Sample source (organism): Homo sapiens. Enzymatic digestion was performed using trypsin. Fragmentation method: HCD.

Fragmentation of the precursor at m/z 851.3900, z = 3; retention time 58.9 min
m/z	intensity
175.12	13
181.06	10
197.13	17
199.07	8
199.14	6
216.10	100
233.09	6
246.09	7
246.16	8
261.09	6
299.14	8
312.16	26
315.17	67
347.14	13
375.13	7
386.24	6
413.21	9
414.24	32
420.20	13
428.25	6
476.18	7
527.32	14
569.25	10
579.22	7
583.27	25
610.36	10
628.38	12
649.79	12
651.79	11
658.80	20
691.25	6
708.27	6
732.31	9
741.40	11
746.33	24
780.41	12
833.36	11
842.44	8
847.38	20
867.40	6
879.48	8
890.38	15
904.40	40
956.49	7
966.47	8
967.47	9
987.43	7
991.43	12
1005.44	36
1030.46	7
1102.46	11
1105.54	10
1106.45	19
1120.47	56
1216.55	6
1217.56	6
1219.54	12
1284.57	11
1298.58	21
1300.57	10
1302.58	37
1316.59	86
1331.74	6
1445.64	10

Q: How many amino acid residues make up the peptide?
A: It contains 22 residues.

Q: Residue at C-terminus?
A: Arginine (R)

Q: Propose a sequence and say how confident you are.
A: SQVVLTMTNM(+15.99)DPVDTATYYC(+57.02)AR (0.99)

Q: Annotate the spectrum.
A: {"y1": 175.12, "y2": 246.16, "y4": 569.25, "y5": 732.31, "y6": 833.36, "y7": 904.40, "y8": 1005.44, "y9": 1120.47, "y10": 1219.54, "y11": 1316.59, "y11^2": 658.80, "b2": 216.10, "b3": 315.17, "b4": 414.24, "b5": 527.32, "y8-H2O": 987.43, "y9-H2O": 1102.46, "y11-H2O": 1298.58, "y11-H2O^2": 649.79, "b2-NH3": 199.07, "b6-H2O": 610.36, "b7-H2O": 741.40, "b8-H2O": 842.44, "b9-H2O": 956.49, "a4": 386.24, "int(PV)": 197.13, "int(VV)": 199.14, "int(TM)": 233.09, "int(DPV)": 312.16, "int(MTN)": 347.14, "int(PVDT)": 413.21}

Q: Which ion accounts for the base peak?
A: The annotation at m/z 216.10 is b2, which stands for the first 2 residues (SQ), charge 1+.

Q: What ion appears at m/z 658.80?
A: You are looking at y11^2 at m/z 658.80, which corresponds to the last 11 residues (PVDTATYYCAR), charge 2+.

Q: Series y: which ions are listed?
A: y1, y2, y4, y5, y6, y7, y8, y9, y10 and y11.